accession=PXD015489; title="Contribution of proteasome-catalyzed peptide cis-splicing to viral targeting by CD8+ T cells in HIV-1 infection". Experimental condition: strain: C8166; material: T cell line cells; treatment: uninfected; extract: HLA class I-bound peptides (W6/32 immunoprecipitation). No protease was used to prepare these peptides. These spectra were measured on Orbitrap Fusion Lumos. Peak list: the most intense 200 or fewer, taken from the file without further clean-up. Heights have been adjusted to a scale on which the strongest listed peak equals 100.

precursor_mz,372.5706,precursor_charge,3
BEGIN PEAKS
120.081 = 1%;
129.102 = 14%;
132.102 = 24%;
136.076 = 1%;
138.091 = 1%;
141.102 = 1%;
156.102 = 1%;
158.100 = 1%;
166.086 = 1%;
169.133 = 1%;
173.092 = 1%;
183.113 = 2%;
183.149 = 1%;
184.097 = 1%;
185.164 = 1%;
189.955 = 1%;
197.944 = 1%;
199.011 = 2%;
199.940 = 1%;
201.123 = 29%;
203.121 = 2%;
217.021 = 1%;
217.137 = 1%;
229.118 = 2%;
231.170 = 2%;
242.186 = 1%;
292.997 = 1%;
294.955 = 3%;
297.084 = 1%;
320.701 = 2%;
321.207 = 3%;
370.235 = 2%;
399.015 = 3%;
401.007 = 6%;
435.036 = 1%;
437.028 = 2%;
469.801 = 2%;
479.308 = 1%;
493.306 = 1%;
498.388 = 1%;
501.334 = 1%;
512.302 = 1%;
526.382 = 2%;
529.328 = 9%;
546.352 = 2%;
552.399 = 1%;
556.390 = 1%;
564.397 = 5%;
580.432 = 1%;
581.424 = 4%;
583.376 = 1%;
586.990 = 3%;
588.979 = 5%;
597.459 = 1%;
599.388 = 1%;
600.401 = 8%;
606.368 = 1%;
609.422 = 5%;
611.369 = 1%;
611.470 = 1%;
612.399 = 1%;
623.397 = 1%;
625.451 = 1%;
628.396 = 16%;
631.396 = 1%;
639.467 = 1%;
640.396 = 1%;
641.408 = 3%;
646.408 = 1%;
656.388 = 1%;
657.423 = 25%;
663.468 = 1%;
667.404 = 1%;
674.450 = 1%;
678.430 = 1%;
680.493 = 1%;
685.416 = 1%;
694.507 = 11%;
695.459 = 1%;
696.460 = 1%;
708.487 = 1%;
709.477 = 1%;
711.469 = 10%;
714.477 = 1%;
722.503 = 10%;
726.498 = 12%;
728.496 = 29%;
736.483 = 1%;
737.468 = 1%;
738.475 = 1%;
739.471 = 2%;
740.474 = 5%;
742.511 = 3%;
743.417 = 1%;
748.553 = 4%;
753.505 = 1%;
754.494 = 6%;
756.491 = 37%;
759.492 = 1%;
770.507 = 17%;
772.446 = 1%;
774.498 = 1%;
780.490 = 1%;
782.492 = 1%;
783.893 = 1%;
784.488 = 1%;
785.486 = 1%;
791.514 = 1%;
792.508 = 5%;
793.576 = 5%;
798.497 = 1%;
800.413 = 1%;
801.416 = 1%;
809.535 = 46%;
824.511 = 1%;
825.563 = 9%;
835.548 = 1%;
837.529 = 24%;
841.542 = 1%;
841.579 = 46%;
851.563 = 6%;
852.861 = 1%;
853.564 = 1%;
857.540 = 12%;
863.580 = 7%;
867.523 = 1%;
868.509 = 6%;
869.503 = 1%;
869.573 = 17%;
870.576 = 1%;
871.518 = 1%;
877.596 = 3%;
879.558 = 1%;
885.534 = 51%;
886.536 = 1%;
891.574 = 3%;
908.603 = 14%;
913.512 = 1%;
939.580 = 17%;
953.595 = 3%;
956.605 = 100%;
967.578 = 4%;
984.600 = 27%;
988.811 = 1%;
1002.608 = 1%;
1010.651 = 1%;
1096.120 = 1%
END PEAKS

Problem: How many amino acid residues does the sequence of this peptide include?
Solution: The peptide has 9 residues.

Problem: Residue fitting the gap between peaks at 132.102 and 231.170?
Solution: Spacing 99.068 -> valine (V), residue mass 99.068.

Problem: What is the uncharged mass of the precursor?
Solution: 1114.690 Da, where the mass equals 3 times (m/z − 1.00728).

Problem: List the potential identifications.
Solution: DLKKRIMVL
Est. probability: 99%

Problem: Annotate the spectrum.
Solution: 132.102 (y1); 231.170 (y2); 631.396 (y5); 759.492 (y6); 229.118 (b2); 641.408 (b5); 321.207 (b5 2+); 754.494 (b6); 885.534 (b7); 984.600 (b8); 623.397 (b5-H2O); 736.483 (b6-H2O); 737.468 (b6-NH3); 867.523 (b7-H2O); 868.509 (b7-NH3); 967.578 (b8-NH3); 201.123 (a2); 726.498 (a6); 857.540 (a7); 956.605 (a8); 526.382 (internal LKKR); 529.328 (internal KRIM); 738.475 (b6-NH3 isotope); 886.536 (b7 isotope)

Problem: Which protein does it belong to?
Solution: Syntaxin-binding protein 4 (STXBP4, Q6ZWJ1), residues 401 to 409.